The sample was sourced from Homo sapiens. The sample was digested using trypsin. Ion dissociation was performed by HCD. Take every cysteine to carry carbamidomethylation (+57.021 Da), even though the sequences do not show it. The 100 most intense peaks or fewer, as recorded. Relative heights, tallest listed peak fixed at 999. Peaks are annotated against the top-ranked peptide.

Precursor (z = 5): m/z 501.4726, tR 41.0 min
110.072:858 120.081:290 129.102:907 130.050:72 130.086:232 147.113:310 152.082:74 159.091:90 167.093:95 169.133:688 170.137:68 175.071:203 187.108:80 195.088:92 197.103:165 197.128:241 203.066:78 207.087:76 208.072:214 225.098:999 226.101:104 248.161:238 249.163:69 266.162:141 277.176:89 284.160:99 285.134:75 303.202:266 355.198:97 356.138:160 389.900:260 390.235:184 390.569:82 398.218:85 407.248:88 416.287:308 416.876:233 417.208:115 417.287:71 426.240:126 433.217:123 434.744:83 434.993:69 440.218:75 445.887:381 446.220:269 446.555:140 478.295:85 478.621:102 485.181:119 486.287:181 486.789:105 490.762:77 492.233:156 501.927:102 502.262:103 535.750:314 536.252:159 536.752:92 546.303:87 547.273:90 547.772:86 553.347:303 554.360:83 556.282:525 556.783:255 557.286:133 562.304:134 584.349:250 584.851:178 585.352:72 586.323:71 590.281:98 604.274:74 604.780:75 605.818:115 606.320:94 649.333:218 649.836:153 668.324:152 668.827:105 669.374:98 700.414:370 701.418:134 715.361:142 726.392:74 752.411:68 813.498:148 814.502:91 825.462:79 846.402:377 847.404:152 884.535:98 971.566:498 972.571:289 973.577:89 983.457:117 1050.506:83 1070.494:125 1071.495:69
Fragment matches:
147.11,y1 +K
303.20,y3 +GV
416.29,y4 +I
553.35,y5 +H
277.18,y5++
700.41,y6 +F
813.50,y7 +L
407.25,y7++
884.54,y8 +A
971.57,y9 +S
486.29,y9++
584.35,y11++ +PV
389.90,y11+++
225.10,b2 +SH
356.14,b3 +M
485.18,b4 +E
129.10,y1-H2O
130.09,y1-NH3
207.09,b2-H2O
197.10,a2
284.16,int(PVS)
355.20,int(PVSA)
398.22,int(LFH)
110.07,imm. H
120.08,imm. F
226.10,b2 13C
390.24,y11+++ 13C
390.57,y11+++ 13C2
417.29,y4 13C
486.79,y9++ 13C
584.85,y11++ 13C
585.35,y11++ 13C2
701.42,y6 13C
814.50,y7 13C
972.57,y9 13C
973.58,y9 13C2
Rank 1: SHMELKTSDHK[Acetyl]PVSALFHIGVK
How sure: 60%
Alternative assignments: SHMELK[Acetyl]TSDHKPVSALFHIGVK, 30%
The site of the modification is ambiguous.
Source protein: Inositol polyphosphate 5-phosphatase OCRL (OCRL, Q01968) | Residues: 515-536 | Protein's organism: Homo sapiens | Precursor neutral mass: 2502.327 Da